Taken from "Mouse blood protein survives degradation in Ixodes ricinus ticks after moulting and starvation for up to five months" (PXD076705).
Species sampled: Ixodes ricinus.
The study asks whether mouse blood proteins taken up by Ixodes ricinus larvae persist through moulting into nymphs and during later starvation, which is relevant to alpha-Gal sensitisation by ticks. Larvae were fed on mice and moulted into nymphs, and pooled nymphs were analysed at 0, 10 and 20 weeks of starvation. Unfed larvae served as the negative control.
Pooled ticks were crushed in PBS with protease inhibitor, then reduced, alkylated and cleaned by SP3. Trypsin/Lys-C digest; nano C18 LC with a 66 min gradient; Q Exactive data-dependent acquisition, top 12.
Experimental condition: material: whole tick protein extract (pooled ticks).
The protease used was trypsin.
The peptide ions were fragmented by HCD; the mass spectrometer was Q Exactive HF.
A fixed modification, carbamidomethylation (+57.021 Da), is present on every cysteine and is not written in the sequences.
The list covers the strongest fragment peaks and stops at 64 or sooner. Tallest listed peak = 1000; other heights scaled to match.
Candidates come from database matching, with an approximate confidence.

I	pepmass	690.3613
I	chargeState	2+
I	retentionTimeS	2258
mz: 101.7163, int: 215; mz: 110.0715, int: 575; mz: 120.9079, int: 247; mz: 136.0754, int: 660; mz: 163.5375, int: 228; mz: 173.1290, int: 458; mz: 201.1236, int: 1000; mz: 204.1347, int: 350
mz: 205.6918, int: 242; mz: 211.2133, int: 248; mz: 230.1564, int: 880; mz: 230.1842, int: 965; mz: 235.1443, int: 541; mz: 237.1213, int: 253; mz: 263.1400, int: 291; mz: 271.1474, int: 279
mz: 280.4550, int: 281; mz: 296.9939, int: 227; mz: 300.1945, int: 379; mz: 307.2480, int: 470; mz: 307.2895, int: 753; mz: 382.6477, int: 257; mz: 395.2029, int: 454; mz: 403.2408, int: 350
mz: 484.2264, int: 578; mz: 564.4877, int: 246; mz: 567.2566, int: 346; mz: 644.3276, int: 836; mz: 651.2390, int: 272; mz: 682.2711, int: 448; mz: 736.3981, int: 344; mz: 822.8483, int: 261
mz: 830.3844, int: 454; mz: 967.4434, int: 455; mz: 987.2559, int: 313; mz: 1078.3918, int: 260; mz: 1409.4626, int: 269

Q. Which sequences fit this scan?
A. SLVIHADPDDLGK
Confidence: very strong, 99%

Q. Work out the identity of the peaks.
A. 204.1347 (y2 +GK), 644.3276 (y6), 830.3844 (y8 +AD), 967.4434 (y9 +H), 484.2264 (y9^2+), 201.1236 (b2 +SL), 300.1945 (b3 +V), 736.3981 (b7), 173.1290 (a2), 110.0715 (H immonium)

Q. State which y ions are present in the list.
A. y2, y6, y8 and y9.

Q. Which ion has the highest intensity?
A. The ion b2 gives the peak at m/z 201.1236; it corresponds to the first 2 residues (SL), charge 1+.